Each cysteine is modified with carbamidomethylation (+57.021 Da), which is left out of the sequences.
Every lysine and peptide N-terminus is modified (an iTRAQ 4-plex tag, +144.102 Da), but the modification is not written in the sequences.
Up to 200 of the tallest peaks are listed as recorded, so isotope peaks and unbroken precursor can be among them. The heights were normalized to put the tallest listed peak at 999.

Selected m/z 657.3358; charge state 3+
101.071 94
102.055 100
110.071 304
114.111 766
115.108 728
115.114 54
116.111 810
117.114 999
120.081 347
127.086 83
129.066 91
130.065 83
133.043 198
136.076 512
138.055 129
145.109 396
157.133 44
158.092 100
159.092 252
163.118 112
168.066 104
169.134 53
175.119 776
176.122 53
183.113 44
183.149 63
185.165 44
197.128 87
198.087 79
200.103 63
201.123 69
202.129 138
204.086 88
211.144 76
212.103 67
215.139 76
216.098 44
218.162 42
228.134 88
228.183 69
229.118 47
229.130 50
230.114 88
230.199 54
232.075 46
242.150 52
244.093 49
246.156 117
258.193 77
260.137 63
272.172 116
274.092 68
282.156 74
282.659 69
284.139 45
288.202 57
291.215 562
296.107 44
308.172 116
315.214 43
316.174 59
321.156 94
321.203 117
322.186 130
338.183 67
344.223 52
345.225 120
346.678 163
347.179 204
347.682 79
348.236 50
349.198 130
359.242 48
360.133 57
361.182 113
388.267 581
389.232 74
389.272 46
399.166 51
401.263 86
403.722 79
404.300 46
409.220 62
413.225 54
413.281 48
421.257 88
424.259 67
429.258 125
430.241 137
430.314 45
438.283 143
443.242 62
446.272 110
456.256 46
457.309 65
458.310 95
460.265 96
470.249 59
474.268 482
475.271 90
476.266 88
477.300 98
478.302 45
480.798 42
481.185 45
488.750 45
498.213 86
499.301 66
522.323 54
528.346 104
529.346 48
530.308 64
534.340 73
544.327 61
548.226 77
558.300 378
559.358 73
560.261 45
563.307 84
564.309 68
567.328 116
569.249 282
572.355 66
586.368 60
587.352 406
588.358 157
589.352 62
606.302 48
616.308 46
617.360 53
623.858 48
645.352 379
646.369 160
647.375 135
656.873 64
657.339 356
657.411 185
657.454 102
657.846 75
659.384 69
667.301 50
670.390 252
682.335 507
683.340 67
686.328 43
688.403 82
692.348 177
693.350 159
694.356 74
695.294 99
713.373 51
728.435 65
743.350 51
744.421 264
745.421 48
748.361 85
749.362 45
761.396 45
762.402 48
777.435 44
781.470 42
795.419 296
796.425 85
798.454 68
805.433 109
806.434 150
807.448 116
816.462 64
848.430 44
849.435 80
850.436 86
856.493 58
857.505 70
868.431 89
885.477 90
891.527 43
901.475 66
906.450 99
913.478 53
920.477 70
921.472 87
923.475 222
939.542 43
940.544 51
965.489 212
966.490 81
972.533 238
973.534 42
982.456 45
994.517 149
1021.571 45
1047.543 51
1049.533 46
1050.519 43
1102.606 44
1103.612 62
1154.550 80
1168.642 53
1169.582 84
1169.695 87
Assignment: DTLITQCAQILACYR
Match probability: 99%
Other contenders: -
Calculated mass: 1968.9883 Da; Precursor mass error: -1.4 ppm; Intensity explained: 40%; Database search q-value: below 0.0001; Protein: SEC24 homolog C, COPII coat complex component (Sec24c, G3X972); Protein positions: 871-885; Organism: Mus musculus; Residues whose order the peaks leave open: none
Peaks accounted for: 101.071 -> Q immonium, 114.111 -> reporter ion, 115.108 -> reporter ion, 115.114 -> reporter ion, 116.111 -> reporter ion, 117.114 -> reporter ion, 133.043 -> C(cam) immonium, 136.076 -> Y immonium, 145.109 -> cleaved tag, 158.092 -> y1-NH3, 175.119 -> y1, 176.122 -> y1 isotope, 260.137 -> b1, 321.156 -> y2-NH3, 338.183 -> y2, 360.133 -> int QCA, 361.182 -> b2, 446.272 -> a3, 456.256 -> b3-H2O, 474.268 -> b3, 475.271 -> b3 isotope, 481.185 -> y3-NH3, 498.213 -> y3, 559.358 -> a4, 569.249 -> y4, 587.352 -> b4, 588.358 -> b4 isotope, 657.339 -> precursor+++, 670.390 -> b5-H2O, 682.335 -> y5, 683.340 -> y5 isotope, 688.403 -> b5, 795.419 -> y6, 796.425 -> y6 isotope, 798.454 -> b6-H2O, 816.462 -> b6, 906.450 -> y7-NH3, 923.475 -> y7, 994.517 -> y8, 1154.550 -> y9

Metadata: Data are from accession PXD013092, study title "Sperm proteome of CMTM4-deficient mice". Material from Mus musculus was analysed. Experimental condition: material: sperm; itraq mix: Cmtm4 knockout and wild type. Proteolysis: trypsin. Data acquired on Q Exactive.